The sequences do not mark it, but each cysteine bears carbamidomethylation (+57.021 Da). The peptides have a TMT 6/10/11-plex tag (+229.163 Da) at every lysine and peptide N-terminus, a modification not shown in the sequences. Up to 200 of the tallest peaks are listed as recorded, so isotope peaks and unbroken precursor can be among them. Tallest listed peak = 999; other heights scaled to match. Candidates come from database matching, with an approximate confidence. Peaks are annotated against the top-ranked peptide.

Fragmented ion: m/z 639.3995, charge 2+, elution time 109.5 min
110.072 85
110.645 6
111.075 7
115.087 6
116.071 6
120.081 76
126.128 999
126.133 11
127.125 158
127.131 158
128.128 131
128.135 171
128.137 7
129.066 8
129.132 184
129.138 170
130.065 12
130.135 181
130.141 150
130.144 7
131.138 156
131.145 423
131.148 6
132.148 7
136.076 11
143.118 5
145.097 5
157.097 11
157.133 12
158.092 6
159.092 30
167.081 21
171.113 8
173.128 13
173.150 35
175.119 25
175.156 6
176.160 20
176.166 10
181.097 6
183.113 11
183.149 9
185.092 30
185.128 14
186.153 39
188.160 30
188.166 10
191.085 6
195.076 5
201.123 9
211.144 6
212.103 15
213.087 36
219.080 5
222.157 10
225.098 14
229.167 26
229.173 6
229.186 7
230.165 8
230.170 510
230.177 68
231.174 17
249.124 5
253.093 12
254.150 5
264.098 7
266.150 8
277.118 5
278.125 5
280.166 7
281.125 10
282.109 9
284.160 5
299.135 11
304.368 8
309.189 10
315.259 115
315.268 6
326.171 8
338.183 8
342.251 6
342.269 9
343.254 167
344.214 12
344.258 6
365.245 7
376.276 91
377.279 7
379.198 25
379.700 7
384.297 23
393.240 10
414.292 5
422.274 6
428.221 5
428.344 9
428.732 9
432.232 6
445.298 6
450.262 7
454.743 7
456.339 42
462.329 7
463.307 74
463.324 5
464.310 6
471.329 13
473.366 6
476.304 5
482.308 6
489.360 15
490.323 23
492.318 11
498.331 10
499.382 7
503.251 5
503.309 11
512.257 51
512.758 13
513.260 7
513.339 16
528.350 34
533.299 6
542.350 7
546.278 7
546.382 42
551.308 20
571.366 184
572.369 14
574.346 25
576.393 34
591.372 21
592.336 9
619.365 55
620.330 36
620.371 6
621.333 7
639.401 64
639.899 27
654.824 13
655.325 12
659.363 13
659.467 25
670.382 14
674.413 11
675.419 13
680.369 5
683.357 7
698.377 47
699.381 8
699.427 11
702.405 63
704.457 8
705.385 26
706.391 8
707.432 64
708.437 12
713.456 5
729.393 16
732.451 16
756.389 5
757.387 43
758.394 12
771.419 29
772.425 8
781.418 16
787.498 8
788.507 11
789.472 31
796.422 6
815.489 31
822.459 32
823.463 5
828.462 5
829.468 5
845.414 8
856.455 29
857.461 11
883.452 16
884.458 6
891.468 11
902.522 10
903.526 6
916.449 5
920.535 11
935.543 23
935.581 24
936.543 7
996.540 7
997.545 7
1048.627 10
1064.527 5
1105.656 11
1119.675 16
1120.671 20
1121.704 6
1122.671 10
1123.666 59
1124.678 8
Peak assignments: 376.276 -> y1+, 463.307 -> y2+, 576.393 -> y3+, 707.432 -> y4+, 822.459 -> y5+, 935.543 -> y6+, 343.254 -> b1+, 456.339 -> b2+, 571.366 -> b3+, 702.405 -> b4+, 815.489 -> b5+, 902.522 -> b6+, 445.298 -> y2-H2O+, 315.259 -> a1+, 428.344 -> a2+, 674.413 -> a4+, 787.498 -> a5+, 639.401 -> precursor++, 230.170 -> cleaved tag, 126.128 -> reporter, 126.133 -> reporter, 127.125 -> reporter, 127.131 -> reporter, 128.128 -> reporter, 128.135 -> reporter, 128.137 -> reporter, 129.132 -> reporter, 129.138 -> reporter, 130.135 -> reporter, 130.141 -> reporter, 130.144 -> reporter, 131.138 -> reporter, 131.145 -> reporter, 131.148 -> reporter, 132.148 -> reporter isotope, 231.174 -> cleaved tag isotope, 344.258 -> b1+ isotope, 377.279 -> y1+ isotope, 464.310 -> y2+ isotope, 572.369 -> b3+ isotope, 639.899 -> precursor++ isotope, 708.437 -> y4+ isotope, 823.463 -> y5+ isotope, 903.526 -> b6+ isotope, 936.543 -> y6+ isotope
Proposed peptide: LLDMLSK
Chance of being right: 0.99
Mods: only the fixed ones | Elemental formula: C52[13C]8H106N10[15N]2O15S | Theoretical neutral mass: 1276.7830 Da | Matched intensity: 67% | Cleavages seen: 6 of 6 | Protein match: Rabankyrin-5 (ANKFY1, Q9P2R3) | Protein positions: 1094-1100 | Precursor neutral mass: 1276.784 Da | Residues whose order the peaks leave open: none
Probably mixed in: IFELGLK, 2+, precursor 639.42. Ions: 489.360 -> y2+, 490.323 -> b2+, 546.382 -> y3+, 619.365 -> b3+, 659.467 -> y4+, 732.451 -> b4+, 788.507 -> y5+, 789.472 -> b5+, 935.581 -> y6+

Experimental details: The sample analysed here came from Homo sapiens. Sample conditions: run type: fraction series; material: cells; fraction: 7. Peptides were produced with trypsin as the protease. Setup: Q Exactive HF, HCD.